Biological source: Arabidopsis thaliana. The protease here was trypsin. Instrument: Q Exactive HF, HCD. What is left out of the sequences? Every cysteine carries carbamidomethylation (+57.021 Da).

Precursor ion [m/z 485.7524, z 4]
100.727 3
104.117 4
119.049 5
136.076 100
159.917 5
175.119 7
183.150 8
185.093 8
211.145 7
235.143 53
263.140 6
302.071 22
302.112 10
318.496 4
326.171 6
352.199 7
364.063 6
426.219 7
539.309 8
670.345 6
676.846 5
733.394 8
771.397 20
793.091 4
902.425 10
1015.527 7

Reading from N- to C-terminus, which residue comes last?
The residue is arginine (R).

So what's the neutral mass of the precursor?
1938.980 Da, calculated as (m/z − 1.00728) × 4.

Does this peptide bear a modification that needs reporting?
No, there is none to report.

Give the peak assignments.
136.076 is immonium Y; 235.143 is a2; 771.397 is y6; 902.425 is y7; 539.309 is y4; 183.150 is internal PL-CO; 733.394 is y12(2+); 426.219 is y3; 1015.527 is y8; 211.145 is internal PL; 175.119 is y1; 352.199 is internal THL; 263.140 is b2; 326.171 is internal DPL; 670.345 is y5; 676.846 is y11(2+)

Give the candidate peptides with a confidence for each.
YVDPLVTHLMTMLNHR
Est. probability: 99%

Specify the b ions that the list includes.
b2.

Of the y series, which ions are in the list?
y1, y3, y4, y5, y6, y7, y8, y11 and y12.

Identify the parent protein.
Transcription elongation factor SPT6-like (At1g63210, Q9CAM1), residues 1222 to 1237 (other genes whose proteins hold it: 4).